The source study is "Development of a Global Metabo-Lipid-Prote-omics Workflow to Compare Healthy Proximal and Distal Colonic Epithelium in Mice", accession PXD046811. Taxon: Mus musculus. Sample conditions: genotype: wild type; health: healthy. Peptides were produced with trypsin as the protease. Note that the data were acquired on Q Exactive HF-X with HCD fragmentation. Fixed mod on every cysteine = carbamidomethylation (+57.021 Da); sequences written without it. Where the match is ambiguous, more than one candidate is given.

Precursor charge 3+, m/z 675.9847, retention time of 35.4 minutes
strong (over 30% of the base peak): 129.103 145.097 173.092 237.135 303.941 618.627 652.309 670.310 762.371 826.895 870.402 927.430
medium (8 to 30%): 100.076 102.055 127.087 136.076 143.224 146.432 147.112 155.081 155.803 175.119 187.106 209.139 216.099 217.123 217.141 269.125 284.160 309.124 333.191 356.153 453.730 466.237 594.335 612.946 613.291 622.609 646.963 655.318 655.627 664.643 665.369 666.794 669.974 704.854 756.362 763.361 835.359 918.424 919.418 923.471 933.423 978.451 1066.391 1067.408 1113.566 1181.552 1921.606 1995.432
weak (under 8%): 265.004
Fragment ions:
927.430: y(15)²⁺
870.402: y(14)²⁺
670.310: parent-NH3³⁺
145.097: a(2)
618.627: y(15)³⁺
652.309: y(16)³⁺
826.895: y(13)²⁺
762.371: y(12)²⁺
173.092: b(2)
704.854: y(11)²⁺
155.081: b(2)-H2O
466.237: y(3)
655.318: y(10)²⁺
333.191: y(5)²⁺
669.974: parent-H2O³⁺
665.369: y(5)
1181.552: y(9)
918.424: y(15)-H2O²⁺
175.119: y(1)
102.055: imm E
269.125: b(3)-H2O
594.335: y(4)
923.471: y(7)
136.076: imm Y
216.099: internal-TN
356.153: b(4)-H2O
Peptide: ATNSEDVKEEEEAKQYR [0.99]
Modifications: none; Chemical formula: C83H132N24O35; Precursor error: +1.8 ppm; Intensity explained: 55%; Cleavages seen: 13 of 16; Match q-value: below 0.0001; Precursor neutral mass: 2024.932 Da